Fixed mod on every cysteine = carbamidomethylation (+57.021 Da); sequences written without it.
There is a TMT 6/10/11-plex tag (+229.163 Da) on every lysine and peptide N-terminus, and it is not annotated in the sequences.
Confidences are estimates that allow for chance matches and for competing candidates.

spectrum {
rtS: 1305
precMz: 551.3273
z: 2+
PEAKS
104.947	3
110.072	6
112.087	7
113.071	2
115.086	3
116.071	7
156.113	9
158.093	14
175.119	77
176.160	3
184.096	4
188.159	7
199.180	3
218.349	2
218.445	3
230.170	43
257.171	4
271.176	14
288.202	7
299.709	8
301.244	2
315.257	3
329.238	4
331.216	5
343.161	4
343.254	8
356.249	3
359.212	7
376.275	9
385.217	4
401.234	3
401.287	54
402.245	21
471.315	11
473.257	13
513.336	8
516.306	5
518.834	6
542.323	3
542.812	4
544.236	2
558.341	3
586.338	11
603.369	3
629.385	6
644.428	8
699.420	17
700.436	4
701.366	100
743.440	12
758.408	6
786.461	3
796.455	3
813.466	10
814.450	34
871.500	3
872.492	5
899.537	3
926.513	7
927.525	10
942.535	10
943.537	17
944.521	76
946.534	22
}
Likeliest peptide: ENLDILR
Est. probability: 0.98
Modified residues: only the fixed ones; Molecular formula: C45[13C]4H85N12[15N]O15; Explained intensity: 53%; Backbone bonds with an ion: 6 of 6; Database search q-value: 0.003; Order not fixed by the main ion series: none
Annotated peaks: 112.09 imm. R-NH3 | 158.09 y1-NH3 | 175.12 y1 | 230.17 cleaved tag | 271.18 y2-NH3 | 288.20 y2 | 331.22 a1 | 343.16 NLD internal | 359.21 b1 | 401.29 y3 | 473.26 b2 | 542.32 precursor-H2O^2 | 542.81 precursor-NH3^2 | 558.34 a3 | 586.34 b3 | 701.37 b4 | 743.44 y6 | 814.45 b5

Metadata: organism=Gallus gallus. Sample conditions: strain: specific-pathogen-free chicken; material: bursa of Fabricius; fraction: 8. Enzyme used for proteolysis: trypsin. Measured on Q Exactive Plus (HCD).